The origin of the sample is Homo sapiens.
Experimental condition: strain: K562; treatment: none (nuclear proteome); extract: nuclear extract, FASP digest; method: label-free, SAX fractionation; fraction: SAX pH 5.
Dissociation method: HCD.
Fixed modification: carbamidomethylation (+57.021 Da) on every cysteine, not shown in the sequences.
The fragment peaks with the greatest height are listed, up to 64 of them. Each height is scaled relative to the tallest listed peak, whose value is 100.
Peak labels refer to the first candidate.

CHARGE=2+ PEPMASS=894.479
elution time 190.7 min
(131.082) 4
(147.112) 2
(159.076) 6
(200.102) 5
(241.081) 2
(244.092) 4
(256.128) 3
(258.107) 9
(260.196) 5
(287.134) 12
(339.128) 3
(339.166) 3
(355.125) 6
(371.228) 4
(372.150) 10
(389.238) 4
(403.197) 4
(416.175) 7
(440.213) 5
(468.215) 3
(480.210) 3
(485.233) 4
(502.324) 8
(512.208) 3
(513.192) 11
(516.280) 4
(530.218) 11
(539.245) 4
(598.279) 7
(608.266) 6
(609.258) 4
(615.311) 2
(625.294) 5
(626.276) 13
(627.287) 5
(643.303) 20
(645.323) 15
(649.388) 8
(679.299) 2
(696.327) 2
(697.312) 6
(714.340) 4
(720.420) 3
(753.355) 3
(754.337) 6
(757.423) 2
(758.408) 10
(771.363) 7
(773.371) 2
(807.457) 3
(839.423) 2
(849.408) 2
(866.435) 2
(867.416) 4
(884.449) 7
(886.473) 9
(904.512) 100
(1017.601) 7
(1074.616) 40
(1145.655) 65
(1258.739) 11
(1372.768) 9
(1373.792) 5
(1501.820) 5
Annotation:
147.112: y1
260.196: y2
389.238: y3
502.324: y4
649.388: y5
720.420: y6
807.457: y7
904.512: y8
1017.601: y9
1074.616: y10
1145.655: y11
1258.739: y12
1372.768: y13
1501.820: y14
159.076: b2
287.134: b3
416.175: b4
530.218: b5
643.303: b6
714.340: b7
771.363: b8
884.449: b9
371.228: y3-H2O
512.208: b5-H2O
513.192: b5-NH3
625.294: b6-H2O
626.276: b6-NH3
696.327: b7-H2O
697.312: b7-NH3
753.355: b8-H2O
754.337: b8-NH3
866.435: b9-H2O
867.416: b9-NH3
131.082: a2
615.311: a6
200.102: AQ internal
244.092: EN internal
256.128: PSA internal
258.107: QE internal
372.150: QEN internal
403.197: PSAF internal
485.233: QENI internal
516.280: PSAFL internal
645.323: PSAFLE internal
Candidate: SAQENIAGIPSAFLELK
Probability: 0.99
PTMs: none
Chemical formula: C80H130N20O26
Calculated monoisotopic mass: 1786.9465 Da
Bond coverage: 15 of 16
From protein: Serine/arginine repetitive matrix protein 1 (SRRM1, Q8IYB3)
Location: 111-127
Taxon: Homo sapiens
Residues the ladder does not order: S1-A2